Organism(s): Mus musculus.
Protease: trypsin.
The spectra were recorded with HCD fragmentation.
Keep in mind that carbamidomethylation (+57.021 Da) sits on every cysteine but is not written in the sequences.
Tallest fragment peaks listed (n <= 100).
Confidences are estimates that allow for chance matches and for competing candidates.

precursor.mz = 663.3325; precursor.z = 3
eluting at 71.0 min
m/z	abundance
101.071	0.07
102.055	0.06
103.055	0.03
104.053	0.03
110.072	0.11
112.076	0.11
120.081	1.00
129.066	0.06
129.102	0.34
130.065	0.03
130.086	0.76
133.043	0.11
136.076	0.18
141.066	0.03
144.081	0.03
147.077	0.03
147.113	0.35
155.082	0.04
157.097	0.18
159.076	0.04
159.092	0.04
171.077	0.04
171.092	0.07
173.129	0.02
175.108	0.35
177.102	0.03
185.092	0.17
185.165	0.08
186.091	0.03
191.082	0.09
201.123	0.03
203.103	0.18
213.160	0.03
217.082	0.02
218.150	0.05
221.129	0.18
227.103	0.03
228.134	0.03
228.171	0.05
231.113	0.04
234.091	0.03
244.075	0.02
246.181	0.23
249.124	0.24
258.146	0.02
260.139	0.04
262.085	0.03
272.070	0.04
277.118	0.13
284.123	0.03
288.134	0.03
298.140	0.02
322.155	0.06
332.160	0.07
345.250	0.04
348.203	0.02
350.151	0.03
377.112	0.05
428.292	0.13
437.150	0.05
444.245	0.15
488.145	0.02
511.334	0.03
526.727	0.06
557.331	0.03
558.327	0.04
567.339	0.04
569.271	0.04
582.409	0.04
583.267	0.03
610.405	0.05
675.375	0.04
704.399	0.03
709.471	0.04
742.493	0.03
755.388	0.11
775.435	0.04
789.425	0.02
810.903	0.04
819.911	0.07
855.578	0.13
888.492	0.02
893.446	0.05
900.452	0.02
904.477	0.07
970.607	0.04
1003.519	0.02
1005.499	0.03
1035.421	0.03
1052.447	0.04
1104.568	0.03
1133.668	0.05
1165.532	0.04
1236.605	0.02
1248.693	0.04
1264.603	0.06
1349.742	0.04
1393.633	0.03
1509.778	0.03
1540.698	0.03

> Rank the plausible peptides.
TTFECTDYDLRQLVVK
ID confidence: 0.99

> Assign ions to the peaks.
imm(F) (120.081) | y1-NH3 (130.086) | y1 (147.113) | a2 (175.108) | y1-H2O (129.102) | internal-TF (249.124) | y2 (246.181) | b2 (203.103) | imm(Y) (136.076) | internal-TF-CO (221.129) | b2-H2O (185.092) | internal-FE (277.118) | y7(2+) (428.292) | y7 (855.578) | y12(2+) (755.388) | imm(C(cam)) (133.043) | internal-LV-CO (185.165) | imm(Q) (101.071) | y13(2+) (819.911) | b3-H2O (332.160) | imm(E) (102.055) | y9 (1133.668) | y14(2+) (893.446) | y2-H2O (228.171) | internal-CTD (377.112) | internal-FEC (437.150) | y10 (1248.693) | y11(2+) (675.375) | y9(2+) (567.339) | y13-H2O(2+) (810.903) | y11 (1349.742) | y3 (345.250) | y8 (970.607) | y9-H2O(2+) (558.327) | internal-TF-H2O (231.113) | internal-CT (262.085) | y12 (1509.778) | internal-CT-CO (234.091) | internal-LRQL (511.334) | internal-LV (213.160) | y6 (742.493) | y3(2+) (173.129) | internal-TD (217.082) | internal-CT-H2O (244.075)

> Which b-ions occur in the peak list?
b2.

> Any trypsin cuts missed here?
The count is 1, after R11.

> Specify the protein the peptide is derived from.
Transcription termination factor 2, mitochondrial (Mterf2, Q8BKY8), residues 272 to 287.

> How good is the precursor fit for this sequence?
theoretical_mz=663.3313; error=+1.8 ppm.